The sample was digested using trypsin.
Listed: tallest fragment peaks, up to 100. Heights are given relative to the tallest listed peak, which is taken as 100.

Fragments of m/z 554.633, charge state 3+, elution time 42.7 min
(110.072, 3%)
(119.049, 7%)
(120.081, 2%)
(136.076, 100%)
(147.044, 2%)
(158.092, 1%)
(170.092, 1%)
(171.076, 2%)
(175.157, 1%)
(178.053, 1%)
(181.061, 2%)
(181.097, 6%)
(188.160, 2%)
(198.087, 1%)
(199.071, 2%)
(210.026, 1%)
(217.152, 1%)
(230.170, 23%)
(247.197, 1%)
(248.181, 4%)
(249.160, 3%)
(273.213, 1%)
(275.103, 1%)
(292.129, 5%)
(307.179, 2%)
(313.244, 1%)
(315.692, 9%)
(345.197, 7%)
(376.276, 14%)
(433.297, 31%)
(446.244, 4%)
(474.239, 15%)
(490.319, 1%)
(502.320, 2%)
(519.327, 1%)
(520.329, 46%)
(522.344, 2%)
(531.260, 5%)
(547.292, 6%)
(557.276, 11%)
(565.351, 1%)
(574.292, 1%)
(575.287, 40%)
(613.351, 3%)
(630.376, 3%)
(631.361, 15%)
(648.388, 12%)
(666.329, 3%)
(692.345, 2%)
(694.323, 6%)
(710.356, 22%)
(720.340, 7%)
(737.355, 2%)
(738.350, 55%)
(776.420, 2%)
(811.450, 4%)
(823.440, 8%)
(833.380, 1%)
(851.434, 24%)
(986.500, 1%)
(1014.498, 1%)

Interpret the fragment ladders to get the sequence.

Precursor record: m/z 554.633 | charge 3+ | neutral mass 1660.877 Da.

y ions in order from the C-terminus, measured from water plus a proton (19.018):
y1 376.276: +357.258 = K(+229.16)
y2 433.297: +57.021 = G
y3 520.329: +87.032 = S
y4 648.388: +128.059 = Q
y5 811.450: +163.062 = Y
Taking the last y ion from MH+ leaves 850.43 = an unread stretch

Reading the b ions from the N-terminus, with a proton (1.007) as the start:
b1 345.197: +344.190 = D with the terminal +229.16
b2 474.239: +129.042 = E
b3 575.287: +101.048 = T
b4 738.350: +163.063 = Y
b5 851.434: +113.084 = L/I
b6 1014.498: +163.064 = Y

[+229.1629]-DETYLYQSGK[+229.1629], calculated mass 1660.871 Da, is the peptide that was matched. Note that the steps do not separate L from I.

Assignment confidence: almost certain
Labelled peaks:
376.276  y1
433.297  y2
217.152  y2²⁺
520.329  y3
648.388  y4
811.450  y5
345.197  b1
474.239  b2
575.287  b3
738.350  b4
851.434  b5
1014.498  b6
502.320  y3-H2O
630.376  y4-H2O
631.361  y4-NH3
315.692  y4-H2O²⁺
557.276  b3-H2O
720.340  b4-H2O
446.244  a2
547.292  a3
710.356  a4
823.440  a5
986.500  a6
292.129  internal YQ
136.076  imm(Y)
230.170  cleaved tag